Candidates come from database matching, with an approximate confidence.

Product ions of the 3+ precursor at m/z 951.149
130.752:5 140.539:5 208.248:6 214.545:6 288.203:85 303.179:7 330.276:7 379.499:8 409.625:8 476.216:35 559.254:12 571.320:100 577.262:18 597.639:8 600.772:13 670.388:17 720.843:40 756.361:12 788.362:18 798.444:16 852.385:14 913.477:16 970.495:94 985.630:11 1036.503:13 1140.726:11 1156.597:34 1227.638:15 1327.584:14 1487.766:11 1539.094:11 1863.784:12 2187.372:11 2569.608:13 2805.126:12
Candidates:
1. AGTM[+15.9949]VTPNPQDAQLALASVGDQVPADLR [0.90]
Modifications: oxidation on M4
Elemental formula: C120H199N35O43S
Calculated mass: 2850.4182 Da
Share of listed intensity explained: 66%
Bonds covered: 12 of 27
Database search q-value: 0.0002
Species: Candidatus Thiodictyon
Neutral mass: 2850.425 Da
Annotated peaks: 571.320 y5+, 970.495 y9+, 288.203 y2+, 476.216 b5+, 1156.597 y11+, 788.362 b8+, 577.262 b6+, 670.388 y6+, 913.477 y8+, 798.444 y7+, 1227.638 y12+, 1327.584 b13+, 559.254 b6-H2O+

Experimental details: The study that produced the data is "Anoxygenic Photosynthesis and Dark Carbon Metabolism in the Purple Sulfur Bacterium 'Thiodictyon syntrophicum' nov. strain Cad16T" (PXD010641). Organism(s): Candidatus Thiodictyon syntrophicum str. Cad16. Sample conditions: strain: Cad16T; genome: GCA_002813775.1; material: cells from in situ dialysis bag culture; medium: autotrophic Pfennig's medium II; setting: Lake Cadagno chemocline, in situ. The peptides come from proteins digested with trypsin. The fragmentation method was HCD, and the measurements were made on Q Exactive.